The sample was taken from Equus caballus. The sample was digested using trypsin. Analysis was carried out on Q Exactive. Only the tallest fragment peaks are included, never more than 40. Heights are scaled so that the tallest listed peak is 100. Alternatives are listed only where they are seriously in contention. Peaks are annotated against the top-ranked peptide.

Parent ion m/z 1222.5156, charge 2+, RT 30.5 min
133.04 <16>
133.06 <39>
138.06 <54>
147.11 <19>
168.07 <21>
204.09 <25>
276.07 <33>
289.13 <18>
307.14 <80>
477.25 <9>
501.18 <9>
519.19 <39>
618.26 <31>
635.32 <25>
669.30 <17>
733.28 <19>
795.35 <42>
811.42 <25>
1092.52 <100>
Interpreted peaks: [(147.11, "y1"), (307.14, "y2"), (477.25, "y4"), (635.32, "y6"), (795.35, "y7"), (1092.52, "y10"), (276.07, "b2"), (519.19, "b4"), (618.26, "b5"), (733.28, "b6"), (289.13, "y2-18"), (501.18, "b4-18"), (133.04, "immonium C(cam)")]
Call: DC(cam)KDVDEC(cam)TTQPSIC(cam)GTAVC(cam)K (high, 99%)
Modifications: carbamidomethylation on C2, carbamidomethylation on C8, carbamidomethylation on C15 and carbamidomethylation on C20
Precursor error: +1.7 ppm
Bonds covered: 10 of 20
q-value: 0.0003
Organism: Equus caballus
Measured neutral mass: 2443.017 Da
Order taken from the database: D1-C2, K3-D4, E7-Q11, P12-I14, G16-T17, A18-V19